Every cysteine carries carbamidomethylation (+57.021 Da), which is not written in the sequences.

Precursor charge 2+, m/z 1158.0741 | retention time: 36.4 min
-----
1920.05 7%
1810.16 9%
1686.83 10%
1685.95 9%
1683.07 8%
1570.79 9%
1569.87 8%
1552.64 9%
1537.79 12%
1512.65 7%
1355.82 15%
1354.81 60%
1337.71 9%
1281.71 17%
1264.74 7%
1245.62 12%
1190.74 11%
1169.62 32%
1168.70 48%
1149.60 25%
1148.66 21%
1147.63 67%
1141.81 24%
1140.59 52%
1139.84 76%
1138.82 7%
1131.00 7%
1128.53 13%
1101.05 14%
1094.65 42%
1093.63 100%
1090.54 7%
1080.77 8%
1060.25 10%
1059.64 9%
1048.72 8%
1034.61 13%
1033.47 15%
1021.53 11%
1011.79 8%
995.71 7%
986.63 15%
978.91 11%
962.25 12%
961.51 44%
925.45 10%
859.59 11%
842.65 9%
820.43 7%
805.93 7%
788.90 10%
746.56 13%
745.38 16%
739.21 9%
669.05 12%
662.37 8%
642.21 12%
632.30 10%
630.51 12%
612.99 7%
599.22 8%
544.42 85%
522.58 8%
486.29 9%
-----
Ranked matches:
1. RFAVHGSGLQDADTTEIAVDGR [60%]
Neutral mass: 2314.134 Da
Fragment assignments:
ion	m/z
y6	630.51
y8-H2O	842.65
b9	925.45
y9	961.51
y19-H2O(2+)	962.25
y10-NH3	1059.64
y11	1147.63
y11 M+1	1148.66
b11	1168.70
b11 M+1	1169.62
y12-NH3	1245.62
b13-NH3	1337.71
b13	1354.81
b13 M+1	1355.82
b16	1685.95
y17-H2O	1686.83

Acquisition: The sample was taken from Cutibacterium granulosum DSM 20700. The digest was prepared with trypsin. How were the spectra acquired? On Orbitrap Fusion Lumos, using CID. Fragment tolerance: 0.5 m/z.